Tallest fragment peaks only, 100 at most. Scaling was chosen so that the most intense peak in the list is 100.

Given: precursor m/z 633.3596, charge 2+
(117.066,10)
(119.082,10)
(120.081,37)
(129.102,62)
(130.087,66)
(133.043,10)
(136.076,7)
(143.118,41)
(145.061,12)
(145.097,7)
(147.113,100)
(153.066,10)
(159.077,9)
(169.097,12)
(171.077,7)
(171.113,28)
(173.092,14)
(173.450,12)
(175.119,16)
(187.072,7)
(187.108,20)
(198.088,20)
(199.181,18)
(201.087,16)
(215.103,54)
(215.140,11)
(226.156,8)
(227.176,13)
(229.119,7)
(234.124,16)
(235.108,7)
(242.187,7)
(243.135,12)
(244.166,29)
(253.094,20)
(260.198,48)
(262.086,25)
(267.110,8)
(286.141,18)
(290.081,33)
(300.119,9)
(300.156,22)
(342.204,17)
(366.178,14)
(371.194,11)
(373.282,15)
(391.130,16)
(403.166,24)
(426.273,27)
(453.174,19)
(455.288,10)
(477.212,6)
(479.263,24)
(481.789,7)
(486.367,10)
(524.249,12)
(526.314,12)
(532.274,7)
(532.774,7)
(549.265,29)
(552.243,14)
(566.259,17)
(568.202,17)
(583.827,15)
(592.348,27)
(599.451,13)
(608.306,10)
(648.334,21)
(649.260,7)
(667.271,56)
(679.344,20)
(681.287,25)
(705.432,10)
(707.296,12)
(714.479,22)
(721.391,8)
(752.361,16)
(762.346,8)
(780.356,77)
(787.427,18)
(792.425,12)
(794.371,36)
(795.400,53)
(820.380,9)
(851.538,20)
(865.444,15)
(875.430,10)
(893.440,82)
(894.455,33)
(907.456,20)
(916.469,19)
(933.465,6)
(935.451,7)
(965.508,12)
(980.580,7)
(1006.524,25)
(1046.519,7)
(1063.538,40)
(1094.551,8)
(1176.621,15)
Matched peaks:
147.113 → y(1) +K
260.198 → y(2) +I
373.282 → y(3) +L
486.367 → y(4) +L
599.451 → y(5) +L
714.479 → y(6) +N[+0.9840]
851.538 → y(7) +H
426.273 → y(7)(2+)
980.580 → y(8) +E
526.314 → y(9)(2+) +A
583.827 → y(10)(2+) +D
215.103 → b(2) +VD
286.141 → b(3) +A
552.243 → b(5) +EH
667.271 → b(6) +N[+0.9840]
780.356 → b(7) +L
893.440 → b(8) +L
1006.524 → b(9) +L
129.102 → y(1)-H2O
130.087 → y(1)-NH3
242.187 → y(2)-H2O
481.789 → y(8)-H2O(2+)
649.260 → b(6)-H2O
762.346 → b(7)-H2O
875.430 → b(8)-H2O
187.108 → a(2)
524.249 → a(5)
752.361 → a(7)
865.444 → a(8)
342.204 → internal N[+0.9840]LL
366.178 → internal HN[+0.9840]L
453.174 → internal DAEH
455.288 → internal N[+0.9840]LLL
479.263 → internal HN[+0.9840]LL
Proposed peptide: VDAEHN[+0.9840]LLLIK [very high, 99%]
PTMs: deamidation on N6 | Monoisotopic mass: 1264.7027 Da | Mass error: +1.5 ppm | Share of listed intensity explained: 46% | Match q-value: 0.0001 | Source protein: Large ribosomal subunit protein uL3 (rplC, Q8RIF5) | Protein positions: 179-189 | Order not fixed by the main ion series: none

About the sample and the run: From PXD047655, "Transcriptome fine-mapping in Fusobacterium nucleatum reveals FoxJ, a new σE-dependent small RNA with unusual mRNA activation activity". The sample was prepared from Fusobacterium nucleatum subsp. nucleatum ATCC 23726. Enzyme used for proteolysis: trypsin. Peptides were fragmented with HCD and the spectra were recorded on Orbitrap Fusion.